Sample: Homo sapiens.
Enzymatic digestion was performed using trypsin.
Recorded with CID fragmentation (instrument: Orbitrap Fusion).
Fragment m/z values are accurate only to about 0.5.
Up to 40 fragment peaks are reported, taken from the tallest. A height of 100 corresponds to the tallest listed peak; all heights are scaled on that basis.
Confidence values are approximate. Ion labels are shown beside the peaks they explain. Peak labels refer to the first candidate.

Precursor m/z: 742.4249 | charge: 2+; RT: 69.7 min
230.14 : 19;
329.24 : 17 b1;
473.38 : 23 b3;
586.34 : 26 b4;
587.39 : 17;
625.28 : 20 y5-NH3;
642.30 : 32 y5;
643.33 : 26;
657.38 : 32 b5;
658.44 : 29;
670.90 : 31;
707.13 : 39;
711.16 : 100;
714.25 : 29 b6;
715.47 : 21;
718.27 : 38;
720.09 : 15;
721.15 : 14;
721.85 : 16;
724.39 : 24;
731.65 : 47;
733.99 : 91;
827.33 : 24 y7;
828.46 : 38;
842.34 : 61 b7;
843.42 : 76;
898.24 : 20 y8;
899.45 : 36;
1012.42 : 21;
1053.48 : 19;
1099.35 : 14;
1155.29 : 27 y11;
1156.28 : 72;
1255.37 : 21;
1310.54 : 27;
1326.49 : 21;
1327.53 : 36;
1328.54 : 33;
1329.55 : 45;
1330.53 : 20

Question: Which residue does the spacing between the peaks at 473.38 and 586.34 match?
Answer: The distance between the peaks is 112.96, which fits the residue mass of leucine or isoleucine (L/I), 113.08.

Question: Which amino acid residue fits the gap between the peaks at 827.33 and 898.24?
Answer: The gap comes to 70.91. The residue that fits is alanine (A), residue mass 71.04.

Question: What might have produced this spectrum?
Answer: (tmt)-VGSLAGQPLQER (99%)

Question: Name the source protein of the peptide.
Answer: Apolipoprotein E (APOE, P02649), residues 213 to 224.

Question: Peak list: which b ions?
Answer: b1, b3, b4, b5, b6 and b7.

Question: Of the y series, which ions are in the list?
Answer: y5, y7, y8 and y11.

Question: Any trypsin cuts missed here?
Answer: No site was missed.